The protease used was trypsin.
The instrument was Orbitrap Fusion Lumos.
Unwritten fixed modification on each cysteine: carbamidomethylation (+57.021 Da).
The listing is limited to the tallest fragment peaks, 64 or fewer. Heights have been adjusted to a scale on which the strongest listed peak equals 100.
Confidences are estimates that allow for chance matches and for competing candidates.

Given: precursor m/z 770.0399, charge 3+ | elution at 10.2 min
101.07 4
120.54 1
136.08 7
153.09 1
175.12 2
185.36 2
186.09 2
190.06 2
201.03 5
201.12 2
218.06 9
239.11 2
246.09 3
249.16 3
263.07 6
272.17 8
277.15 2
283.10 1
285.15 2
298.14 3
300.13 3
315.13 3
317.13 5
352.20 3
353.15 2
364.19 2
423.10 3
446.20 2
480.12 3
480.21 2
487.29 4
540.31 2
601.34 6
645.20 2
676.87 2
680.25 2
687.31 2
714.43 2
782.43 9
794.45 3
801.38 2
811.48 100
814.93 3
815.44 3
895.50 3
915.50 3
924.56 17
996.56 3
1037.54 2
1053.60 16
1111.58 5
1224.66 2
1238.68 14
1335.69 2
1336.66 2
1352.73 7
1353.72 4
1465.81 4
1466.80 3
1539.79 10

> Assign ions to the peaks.
175.12 is y1 +R; 272.17 is y2 +P; 487.29 is y4 +SK; 601.34 is y5 +N; 714.43 is y6 +L; 811.48 is y7 +P; 924.56 is y8 +L; 1053.60 is y9 +E; 1238.68 is y11 +GQ; 1352.73 is y12 +N; 676.87 is y12²⁺; 1465.81 is y13 +L; 814.93 is y14²⁺ +Y; 218.06 is b2 +GC; 480.12 is b4 +M[+15.9949]D; 680.25 is b6 +SI; 794.45 is y7-NH3; 1335.69 is y12-NH3; 190.06 is a2; 186.09 is internal-GQ; 201.12 is internal-SI; 249.16 is internal-IY-CO; 263.07 is internal-M[+15.9949]D; 277.15 is internal-IY; 285.15 is internal-LNG; 300.13 is internal-NGQ; 315.13 is internal-GQE; 423.10 is internal-CM[+15.9949]D; 540.31 is internal-PLNSK; 101.07 is Imm-Q; 136.08 is Imm-Y; 815.44 is y14²⁺ M+1

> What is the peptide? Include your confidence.
* GCM[+15.9949]DSIYLNGQELPLNSKPR: very high